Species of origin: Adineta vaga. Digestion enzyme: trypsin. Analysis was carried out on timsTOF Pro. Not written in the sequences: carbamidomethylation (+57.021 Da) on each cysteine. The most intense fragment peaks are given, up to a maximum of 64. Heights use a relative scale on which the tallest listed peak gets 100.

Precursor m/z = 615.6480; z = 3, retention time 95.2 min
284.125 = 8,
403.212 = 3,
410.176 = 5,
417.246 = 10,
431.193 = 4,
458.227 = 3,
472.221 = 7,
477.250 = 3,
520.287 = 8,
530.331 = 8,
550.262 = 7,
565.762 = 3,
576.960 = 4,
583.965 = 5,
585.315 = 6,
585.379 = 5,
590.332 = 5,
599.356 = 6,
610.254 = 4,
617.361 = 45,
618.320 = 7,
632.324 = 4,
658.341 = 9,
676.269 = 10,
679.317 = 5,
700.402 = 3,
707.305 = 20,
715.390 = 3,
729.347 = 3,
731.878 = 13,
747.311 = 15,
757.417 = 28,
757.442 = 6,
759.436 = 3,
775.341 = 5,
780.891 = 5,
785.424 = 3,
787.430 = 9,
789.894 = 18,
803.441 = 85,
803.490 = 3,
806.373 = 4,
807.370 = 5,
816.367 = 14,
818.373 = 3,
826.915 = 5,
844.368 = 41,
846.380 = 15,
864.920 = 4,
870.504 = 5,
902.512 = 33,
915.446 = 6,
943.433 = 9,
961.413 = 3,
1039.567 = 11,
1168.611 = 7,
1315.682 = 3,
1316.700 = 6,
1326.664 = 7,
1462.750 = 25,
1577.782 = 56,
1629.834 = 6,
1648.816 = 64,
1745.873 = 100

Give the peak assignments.
417.246	y3+
530.331	y4+
617.361	y5+
803.441	y6+
902.512	y7+
1039.567	y8+
520.287	y8++
1168.611	y9+
1315.682	y10+
658.341	y10++
1462.750	y11+
731.878	y11++
1577.782	y12+
1648.816	y13+
1745.873	y14+
806.373	b7+
943.433	b8+
472.221	b8++
599.356	y5-H2O+
864.920	y14-NH3++
826.915	b14-H2O++
284.125	internal PAD
431.193	internal PADF
707.305	internal PADFFE

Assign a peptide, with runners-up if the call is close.
  VPADFFEHVWSILER 99%